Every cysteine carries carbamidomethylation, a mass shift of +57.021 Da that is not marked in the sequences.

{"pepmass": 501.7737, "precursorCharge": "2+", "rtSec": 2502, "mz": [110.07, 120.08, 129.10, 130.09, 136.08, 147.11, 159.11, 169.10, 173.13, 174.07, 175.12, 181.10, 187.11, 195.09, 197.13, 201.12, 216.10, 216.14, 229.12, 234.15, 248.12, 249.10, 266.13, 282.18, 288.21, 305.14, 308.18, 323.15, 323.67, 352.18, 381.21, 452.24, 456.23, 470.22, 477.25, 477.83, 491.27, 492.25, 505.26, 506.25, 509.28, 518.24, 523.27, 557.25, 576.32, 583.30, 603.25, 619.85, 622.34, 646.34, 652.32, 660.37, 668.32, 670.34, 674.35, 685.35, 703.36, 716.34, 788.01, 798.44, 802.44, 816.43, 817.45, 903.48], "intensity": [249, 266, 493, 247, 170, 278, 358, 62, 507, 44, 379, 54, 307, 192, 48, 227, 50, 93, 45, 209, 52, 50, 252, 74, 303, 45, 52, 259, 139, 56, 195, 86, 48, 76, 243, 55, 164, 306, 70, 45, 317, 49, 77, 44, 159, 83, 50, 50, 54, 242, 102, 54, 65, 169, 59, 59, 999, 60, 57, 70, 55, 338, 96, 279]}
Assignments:
147.11: y1
234.15: y2
381.21: y3
509.28: y4
646.34: y5
323.67: y5^2
703.36: y6
352.18: y6^2
816.43: y7
903.48: y8
452.24: y8^2
187.11: b2
622.34: b6
129.10: y1-H2O
130.09: y1-NH3
216.14: y2-H2O
491.27: y4-H2O
492.25: y4-NH3
685.35: y6-H2O
798.44: y7-H2O
169.10: b2-H2O
282.18: b3-H2O
159.11: a2
173.13: int(SL-CO)
195.09: int(GH)
201.12: int(SL)
266.13: int(HQ)
323.15: int(GHQ)
470.22: int(GHQF)
110.07: H immonium
120.08: F immonium
Proposed sequence: VSLGHQFSK [high, 99%]
Modified residues: none
Chemical formula: C45H71N13O13
Monoisotopic mass: 1001.5294 Da
Share of listed intensity explained: 71%
Cleavages seen: 8 of 8
Protein match: Zinc finger imprinted 2 (ZIM2, Q9NZV7)
Position in protein: 213-221
Precursor neutral mass: 1001.533 Da
Residues whose order the peaks leave open: none

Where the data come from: The sample comes from Homo sapiens. Fragmentation type: HCD.